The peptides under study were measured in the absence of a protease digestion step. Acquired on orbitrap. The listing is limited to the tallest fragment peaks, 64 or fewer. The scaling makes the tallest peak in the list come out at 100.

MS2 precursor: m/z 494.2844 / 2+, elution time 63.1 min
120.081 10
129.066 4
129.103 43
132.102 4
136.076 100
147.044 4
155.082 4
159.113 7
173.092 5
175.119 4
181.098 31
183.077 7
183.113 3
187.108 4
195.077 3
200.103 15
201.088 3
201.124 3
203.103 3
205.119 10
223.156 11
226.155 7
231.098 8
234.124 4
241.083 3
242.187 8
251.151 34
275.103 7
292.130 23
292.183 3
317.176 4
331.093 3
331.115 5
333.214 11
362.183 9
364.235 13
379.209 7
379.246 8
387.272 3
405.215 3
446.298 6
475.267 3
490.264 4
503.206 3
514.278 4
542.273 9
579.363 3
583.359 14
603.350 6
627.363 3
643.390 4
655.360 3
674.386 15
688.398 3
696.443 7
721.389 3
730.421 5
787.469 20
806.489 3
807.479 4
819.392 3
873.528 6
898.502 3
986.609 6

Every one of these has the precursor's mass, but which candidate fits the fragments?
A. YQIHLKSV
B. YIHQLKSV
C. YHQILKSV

Candidate A. In terms of matched b and y ions, the counts are 10 for A, 5 for B and 5 for C.

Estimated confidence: 99%
Peaks accounted for: y2 = 205.119, y3 = 333.214, y4 = 446.298, y5 = 583.359, y5(2+) = 292.183, y6 = 696.443, b2 = 292.130, b3 = 405.215, b4 = 542.273, b5 = 655.360, y2-H2O = 187.108, y7-H2O = 806.489, y7-NH3 = 807.479, b2-NH3 = 275.103, a4 = 514.278, a5 = 627.363, int. IHL = 364.235, int. QIH = 379.209, int. HLK = 379.246, imm Y = 136.076